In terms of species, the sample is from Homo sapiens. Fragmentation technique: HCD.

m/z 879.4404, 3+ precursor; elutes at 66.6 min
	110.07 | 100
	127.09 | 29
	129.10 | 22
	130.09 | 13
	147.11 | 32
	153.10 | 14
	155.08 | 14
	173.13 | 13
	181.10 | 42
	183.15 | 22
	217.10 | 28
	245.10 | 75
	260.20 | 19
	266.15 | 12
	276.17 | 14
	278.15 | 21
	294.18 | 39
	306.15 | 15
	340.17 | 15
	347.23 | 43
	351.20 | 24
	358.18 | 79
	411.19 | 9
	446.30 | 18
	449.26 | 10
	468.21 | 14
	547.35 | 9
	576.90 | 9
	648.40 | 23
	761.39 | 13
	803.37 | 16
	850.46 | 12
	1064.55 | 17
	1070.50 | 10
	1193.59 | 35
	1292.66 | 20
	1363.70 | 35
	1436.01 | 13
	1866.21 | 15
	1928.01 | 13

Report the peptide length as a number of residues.
It contains 25 residues.

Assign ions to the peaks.
147.11,y1
260.20,y2
347.23,y3
446.30,y4
547.35,y5
648.40,y6
850.46,y8
1064.55,y10
1193.59,y11
1292.66,y12
1363.70,y13
245.10,b2
358.18,b3
129.10,y1-H2O
130.09,y1-NH3
181.10,b2-CH4SO
294.18,b3-CH4SO
340.17,b3-H2O
351.20,b4-CH4SO
761.39,b8-CH4SO
217.10,a2
127.09,GP-CO internal
155.08,GP internal
411.19,PPSE internal
449.26,PTHL internal
110.07,imm(H)

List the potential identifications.
#1 M[Oxidation]PIGPPSEPTHLAVEDVSDTTVSLK [almost certain]

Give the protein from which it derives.
Myosin-binding protein C, cardiac-type (MYBPC3, Q14896), residues 865 to 889.

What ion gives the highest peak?
The identity of the m/z 110.07 peak is imm(H): the immonium ion of histidine.

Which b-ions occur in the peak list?
b2 and b3.

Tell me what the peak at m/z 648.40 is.
At m/z 648.40: y6, corresponding to the last 6 residues (TTVSLK), charge 1+.